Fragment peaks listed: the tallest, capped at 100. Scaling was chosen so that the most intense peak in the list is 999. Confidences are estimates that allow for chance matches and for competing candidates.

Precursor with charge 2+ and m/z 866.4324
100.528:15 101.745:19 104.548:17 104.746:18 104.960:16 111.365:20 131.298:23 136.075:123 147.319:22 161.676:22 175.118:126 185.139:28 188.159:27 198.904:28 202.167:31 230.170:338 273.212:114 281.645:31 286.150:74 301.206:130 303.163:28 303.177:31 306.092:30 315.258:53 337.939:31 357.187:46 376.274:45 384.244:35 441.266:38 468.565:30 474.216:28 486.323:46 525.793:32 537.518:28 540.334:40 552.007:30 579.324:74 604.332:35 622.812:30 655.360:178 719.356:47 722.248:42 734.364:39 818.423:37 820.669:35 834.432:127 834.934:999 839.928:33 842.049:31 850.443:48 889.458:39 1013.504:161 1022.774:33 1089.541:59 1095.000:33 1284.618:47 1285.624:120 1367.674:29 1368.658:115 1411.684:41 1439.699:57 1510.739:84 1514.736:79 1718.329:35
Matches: {"[+229.1629]-AM[+15.9949]GVDYAAEYLQR": "confident, 99%"}
Mods: a TMT 6/10/11-plex tag on the N-terminus and oxidation on M2
Molecular formula: C73[13C]4H119N18[15N]O24S
Monoisotopic mass: 1730.8501 Da
Precursor error: +0.1 ppm
Share of listed intensity explained: 43%
Cleavages seen: 8 of 12
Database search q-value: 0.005
Neutral mass: 1730.850 Da
Residues the ladder does not order: G3-V4, A7-E9, Y10-L11
Peak labels: immonium Y 136.08, y1 175.12, tag ion 230.17, a1 273.21, y2-NH3 286.15, b1 301.21, y2 303.18, b2-CH4SO 384.24, b3-CH4SO 441.27, b4-CH4SO 540.33, y4 579.32, b4 604.33, b5-CH4SO 655.36, b5 719.36, b6-CH4SO 818.42, precursor-CH4SO 2+ 834.43, y7 850.44, b7-CH4SO 889.46, y8 1013.50, b9-CH4SO 1089.54, y11 1284.62, b11-H2O 1411.68

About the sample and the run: For digestion, trypsin was used. Which instrument? Orbitrap Fusion Lumos.